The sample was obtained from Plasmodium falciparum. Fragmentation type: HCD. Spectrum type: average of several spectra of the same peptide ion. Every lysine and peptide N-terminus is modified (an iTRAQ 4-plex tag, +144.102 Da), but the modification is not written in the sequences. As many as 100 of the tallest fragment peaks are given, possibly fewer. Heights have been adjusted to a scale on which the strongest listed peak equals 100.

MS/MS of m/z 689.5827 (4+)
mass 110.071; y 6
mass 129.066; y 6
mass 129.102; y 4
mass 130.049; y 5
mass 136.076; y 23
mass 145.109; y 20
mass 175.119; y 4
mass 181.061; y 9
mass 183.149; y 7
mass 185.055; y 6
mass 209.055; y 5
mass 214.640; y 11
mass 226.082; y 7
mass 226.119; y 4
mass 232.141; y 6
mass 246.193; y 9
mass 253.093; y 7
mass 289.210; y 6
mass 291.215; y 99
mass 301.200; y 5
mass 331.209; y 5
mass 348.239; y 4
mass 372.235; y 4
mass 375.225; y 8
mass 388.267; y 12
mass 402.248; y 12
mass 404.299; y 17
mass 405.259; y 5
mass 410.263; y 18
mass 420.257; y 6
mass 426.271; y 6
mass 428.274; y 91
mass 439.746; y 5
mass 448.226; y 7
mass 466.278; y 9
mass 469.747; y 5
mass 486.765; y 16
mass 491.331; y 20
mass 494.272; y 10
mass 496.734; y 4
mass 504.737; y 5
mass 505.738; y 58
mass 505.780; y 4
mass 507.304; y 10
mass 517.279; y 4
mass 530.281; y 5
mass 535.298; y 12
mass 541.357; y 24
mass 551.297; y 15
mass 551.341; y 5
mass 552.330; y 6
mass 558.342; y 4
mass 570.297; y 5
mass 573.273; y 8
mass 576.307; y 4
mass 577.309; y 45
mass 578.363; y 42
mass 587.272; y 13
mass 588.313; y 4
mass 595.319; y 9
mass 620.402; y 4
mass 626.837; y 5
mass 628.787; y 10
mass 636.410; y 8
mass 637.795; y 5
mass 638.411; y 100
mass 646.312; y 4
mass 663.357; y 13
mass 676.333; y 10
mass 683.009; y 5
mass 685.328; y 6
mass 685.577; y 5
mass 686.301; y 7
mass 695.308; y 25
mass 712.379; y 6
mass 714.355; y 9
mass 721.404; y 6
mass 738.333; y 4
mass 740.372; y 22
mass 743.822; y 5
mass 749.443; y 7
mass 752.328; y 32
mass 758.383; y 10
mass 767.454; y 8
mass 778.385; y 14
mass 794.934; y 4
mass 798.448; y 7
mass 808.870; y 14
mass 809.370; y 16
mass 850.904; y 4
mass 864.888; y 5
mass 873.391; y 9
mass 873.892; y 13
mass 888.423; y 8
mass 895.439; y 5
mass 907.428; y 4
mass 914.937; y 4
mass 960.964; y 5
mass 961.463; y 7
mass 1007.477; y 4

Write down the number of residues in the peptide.
Peptide length = 20 residues.

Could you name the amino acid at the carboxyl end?
That is lysine (K).

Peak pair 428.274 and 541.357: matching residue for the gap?
Subtraction gives 113.083, which matches the residue mass of leucine or isoleucine (L/I) (113.084).

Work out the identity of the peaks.
110.071 → immonium H
136.076 → immonium Y
145.109 → tag ion
214.640 → y2²⁺
232.141 → b1
253.093 → int(HD)
291.215 → y1
331.209 → b2
375.225 → y5-H2O²⁺
410.263 → y2-H2O
428.274 → y2
439.746 → y6-H2O²⁺
448.226 → b6²⁺
466.278 → a3
494.272 → b3
496.734 → b7-H2O²⁺
505.738 → b7²⁺
541.357 → y3
570.297 → y8²⁺
577.309 → b4-H2O
587.272 → b8²⁺
595.319 → b4
620.402 → y4-H2O
626.837 → y9²⁺
628.787 → b9-H2O²⁺
637.795 → b9²⁺
638.411 → y4
685.328 → prec-NH3⁴⁺
685.577 → prec-NH3⁴⁺+i
686.301 → b10-H2O²⁺
695.308 → b10²⁺
740.372 → b5-H2O
743.822 → b11-NH3²⁺
749.443 → y5-H2O
752.328 → b11²⁺
758.383 → b5
767.454 → y5
808.870 → b12²⁺
809.370 → b12²⁺+i
873.391 → b13²⁺
873.892 → b13²⁺+i
895.439 → b6

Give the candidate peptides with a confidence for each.
- SVYTYHDYTDNLENEEPIHK - firm, 99%

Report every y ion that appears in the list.
y1, y2, y3, y4, y5, y8 and y9.